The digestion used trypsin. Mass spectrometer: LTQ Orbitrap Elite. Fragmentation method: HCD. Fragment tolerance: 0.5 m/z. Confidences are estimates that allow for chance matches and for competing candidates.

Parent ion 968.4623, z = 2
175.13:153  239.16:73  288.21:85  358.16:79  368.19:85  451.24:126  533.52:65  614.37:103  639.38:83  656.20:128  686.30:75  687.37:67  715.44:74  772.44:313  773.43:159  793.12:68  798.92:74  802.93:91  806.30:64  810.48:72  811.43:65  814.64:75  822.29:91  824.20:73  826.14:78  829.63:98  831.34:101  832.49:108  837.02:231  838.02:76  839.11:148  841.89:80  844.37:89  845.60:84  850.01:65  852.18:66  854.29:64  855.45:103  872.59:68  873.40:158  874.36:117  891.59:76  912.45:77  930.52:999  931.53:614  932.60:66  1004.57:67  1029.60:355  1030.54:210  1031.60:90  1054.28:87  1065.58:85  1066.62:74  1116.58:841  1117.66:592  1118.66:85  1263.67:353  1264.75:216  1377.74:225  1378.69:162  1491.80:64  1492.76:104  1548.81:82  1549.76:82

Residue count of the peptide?
18 amino acid residues.

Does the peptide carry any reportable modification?
No, there is none to report.

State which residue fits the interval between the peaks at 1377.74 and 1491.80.
Difference 114.06, in line with asparagine (N) (residue mass 114.04).

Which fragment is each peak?
y1 = 175.13, y2 = 288.21, y3 = 451.24, y4 = 614.37, b7-NH3 = 656.20, y5 = 715.44, y6 = 772.44, y6 M+1 = 773.43, y7-H2O = 855.45, y7 = 873.40, y8-H2O = 912.45, y8 = 930.52, y8 M+1 = 931.53, y9 = 1029.60, y9 M+1 = 1030.54, y10 = 1116.58, y10 M+1 = 1117.66, y11 = 1263.67, y11 M+1 = 1264.75, y12 = 1377.74, y12 M+1 = 1378.69, y13 = 1491.80, y14 = 1548.81, y14 M+1 = 1549.76

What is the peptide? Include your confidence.
VSSNGNNFSVGTGTYYIR
P(correct): 0.99

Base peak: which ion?
At m/z 930.52 the ion is y8, which denotes the last 8 residues (GTGTYYIR), charge 1+.

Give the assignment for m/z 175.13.
mz=175.13; ion=y1; description=the last residue (R), charge 1+

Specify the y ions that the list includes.
y1, y2, y3, y4, y5, y6, y7, y8, y9, y10, y11, y12, y13 and y14.